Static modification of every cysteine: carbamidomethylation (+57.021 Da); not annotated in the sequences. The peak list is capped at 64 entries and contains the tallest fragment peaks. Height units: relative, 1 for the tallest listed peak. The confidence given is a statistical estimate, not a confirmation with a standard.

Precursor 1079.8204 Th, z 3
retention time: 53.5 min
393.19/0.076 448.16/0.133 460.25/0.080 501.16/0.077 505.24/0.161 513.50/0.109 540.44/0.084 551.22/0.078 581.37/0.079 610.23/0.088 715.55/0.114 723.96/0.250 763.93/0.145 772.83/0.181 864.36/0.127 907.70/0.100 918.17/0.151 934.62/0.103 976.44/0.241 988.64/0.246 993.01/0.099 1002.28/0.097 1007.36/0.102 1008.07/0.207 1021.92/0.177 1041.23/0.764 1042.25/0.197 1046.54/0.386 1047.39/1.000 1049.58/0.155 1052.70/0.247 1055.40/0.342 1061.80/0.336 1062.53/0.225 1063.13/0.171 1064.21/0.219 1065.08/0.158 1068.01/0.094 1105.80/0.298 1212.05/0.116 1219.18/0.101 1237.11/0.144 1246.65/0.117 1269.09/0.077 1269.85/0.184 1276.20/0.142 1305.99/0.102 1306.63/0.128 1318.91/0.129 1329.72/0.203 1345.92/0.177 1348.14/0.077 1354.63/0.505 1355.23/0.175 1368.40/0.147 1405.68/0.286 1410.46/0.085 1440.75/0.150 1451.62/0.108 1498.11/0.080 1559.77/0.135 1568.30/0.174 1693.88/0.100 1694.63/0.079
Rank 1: NQGETPTSDTPGTFFLPAS[Phospho]LSANNT[Phospho]PTRR
Probability: 30%
Alternative assignments: NQGETPTSDTPGTFFLPASLS[Phospho]ANNT[Phospho]PTRR [25%]; NQGETPTSDTPGTFFLPASLSANNT[Phospho]PT[Phospho]RR [10%]; NQGETPTSDTPGTFFLPAS[Phospho]LS[Phospho]ANNTPTRR [10%]; none of these [25%]
Same sequence; the site is what is uncertain.
Assignments, assuming the first: 1047.39 is p-H3PO4+++ | 1354.63 is y24++ or b26-H3PO4++ | 1055.40 is y18++ | 1105.80 is y20-H3PO4++ or b21-H2O++ | 976.44 is y16++ | 1062.53 is b20-H2O++ | 772.83 is y13++ | 505.24 is y8++ | 1559.77 is y14-H3PO4 | 1246.65 is y22-H2O++ | 1212.05 is y21++ | 1693.88 is b16 | 610.23 is b6-NH3 | 1498.11 is y27++

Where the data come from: In terms of species, the sample is from Mus musculus. Conditions of this sample: run type: fraction series; material: testis; extract: phosphopeptides, SCX-IMAC enrichment; fraction: 4. Protease used: trypsin. Acquired on LTQ Orbitrap with CID. Fragment m/z values are accurate only to about 0.5.